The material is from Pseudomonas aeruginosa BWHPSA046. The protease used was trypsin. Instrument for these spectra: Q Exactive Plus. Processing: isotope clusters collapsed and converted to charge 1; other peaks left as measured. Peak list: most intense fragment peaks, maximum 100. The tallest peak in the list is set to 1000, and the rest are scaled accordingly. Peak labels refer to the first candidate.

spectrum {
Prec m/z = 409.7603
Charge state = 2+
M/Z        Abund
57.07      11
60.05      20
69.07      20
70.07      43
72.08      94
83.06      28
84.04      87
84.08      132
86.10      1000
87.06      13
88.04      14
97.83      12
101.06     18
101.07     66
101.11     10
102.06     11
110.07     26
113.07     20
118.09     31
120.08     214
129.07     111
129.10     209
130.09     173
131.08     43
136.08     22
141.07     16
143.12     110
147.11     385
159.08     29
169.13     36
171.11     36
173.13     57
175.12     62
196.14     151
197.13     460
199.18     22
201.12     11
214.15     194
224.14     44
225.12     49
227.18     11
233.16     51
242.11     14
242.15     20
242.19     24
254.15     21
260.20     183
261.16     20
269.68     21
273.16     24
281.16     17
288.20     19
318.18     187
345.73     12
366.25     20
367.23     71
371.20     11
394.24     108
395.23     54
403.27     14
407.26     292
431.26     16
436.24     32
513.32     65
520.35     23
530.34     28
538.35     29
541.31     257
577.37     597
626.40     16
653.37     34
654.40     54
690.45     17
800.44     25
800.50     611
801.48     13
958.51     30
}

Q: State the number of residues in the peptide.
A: It has 7 residues.

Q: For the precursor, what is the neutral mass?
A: 817.506 Da, from (m/z − 1.00728) × 2.

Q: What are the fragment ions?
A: 147.11: y1+ | 260.20: y2+ | 407.26: y3+ | 520.35: y4+ | 577.37: y5+ | 690.45: y6+ | 345.73: y6++ | 242.15: b2+ | 129.10: y1-H2O+ | 130.09: y1-NH3+ | 242.19: y2-H2O+ | 224.14: b2-H2O+ | 225.12: b2-NH3+ | 281.16: b3-H2O+ | 394.24: b4-H2O+ | 395.23: b4-NH3+ | 541.31: b5-H2O+ | 654.40: b6-H2O+ | 101.07: a1+ | 214.15: a2+ | 143.12: int(IG-CO) | 171.11: int(IG) | 233.16: int(LF-CO) | 261.16: int(LF) | 318.18: int(GLF) | 431.26: int(IGLF) | 84.04: imm. Q-NH3 | 84.08: imm. K-NH3 | 86.10: imm. L/I | 101.11: imm. K | 120.08: imm. F

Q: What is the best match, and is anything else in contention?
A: QIGLFLK [confident]

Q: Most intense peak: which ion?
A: m/z 86.10 represents imm. L/I, namely the immonium ion of leucine or isoleucine.